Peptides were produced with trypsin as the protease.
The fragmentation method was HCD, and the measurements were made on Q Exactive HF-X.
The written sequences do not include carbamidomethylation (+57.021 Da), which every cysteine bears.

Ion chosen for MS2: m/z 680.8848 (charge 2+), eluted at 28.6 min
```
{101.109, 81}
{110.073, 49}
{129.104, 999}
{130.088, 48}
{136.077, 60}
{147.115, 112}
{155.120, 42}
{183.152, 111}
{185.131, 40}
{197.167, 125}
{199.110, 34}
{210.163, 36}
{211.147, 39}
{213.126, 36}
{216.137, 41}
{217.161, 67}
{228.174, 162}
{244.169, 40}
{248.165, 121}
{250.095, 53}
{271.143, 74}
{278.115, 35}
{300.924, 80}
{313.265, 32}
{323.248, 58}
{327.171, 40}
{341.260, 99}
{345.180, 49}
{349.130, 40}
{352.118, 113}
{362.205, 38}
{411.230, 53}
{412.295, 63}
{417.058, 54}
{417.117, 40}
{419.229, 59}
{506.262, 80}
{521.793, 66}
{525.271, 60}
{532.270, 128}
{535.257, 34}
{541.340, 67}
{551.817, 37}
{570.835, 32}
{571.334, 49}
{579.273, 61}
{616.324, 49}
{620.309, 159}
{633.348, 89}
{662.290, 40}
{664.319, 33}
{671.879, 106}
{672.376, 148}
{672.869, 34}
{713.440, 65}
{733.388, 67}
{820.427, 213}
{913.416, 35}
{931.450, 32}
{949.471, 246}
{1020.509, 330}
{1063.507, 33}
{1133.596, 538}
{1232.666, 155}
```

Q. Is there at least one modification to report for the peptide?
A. No, none.

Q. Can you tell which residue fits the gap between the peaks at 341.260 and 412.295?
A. gap=71.035; residue=alanine (A); residue mass=71.037

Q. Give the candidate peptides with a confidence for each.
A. KVLAESINSGNTK
Posterior probability: 99%

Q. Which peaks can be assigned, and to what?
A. 101.109 (a1) | 129.104 (y1-H2O) | 130.088 (y1-NH3) | 147.115 (y1) | 185.131 (int LA) | 210.163 (b2-H2O) | 211.147 (b2-NH3) | 228.174 (b2) | 248.165 (y2) | 313.265 (a3) | 323.248 (b3-H2O) | 341.260 (b3) | 345.180 (y3-NH3) | 362.205 (y3) | 412.295 (b4) | 419.229 (y4) | 506.262 (y5) | 541.340 (b5) | 620.309 (y6) | 671.879 (p-H2O++) | 672.376 (p-NH3++) | 733.388 (y7) | 820.427 (y8) | 949.471 (y9) | 1020.509 (y10) | 1133.596 (y11) | 1232.666 (y12)

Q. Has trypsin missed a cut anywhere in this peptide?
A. The missed-cleavage count is 1, with no cut after K1.

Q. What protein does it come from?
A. L,D-transpeptidase family protein (RAK27_03105, A0AAW9JY63, Carnobacterium maltaromaticum), residues 175 to 187.

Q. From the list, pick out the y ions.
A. y1, y2, y3, y4, y5, y6, y7, y8, y9, y10, y11 and y12.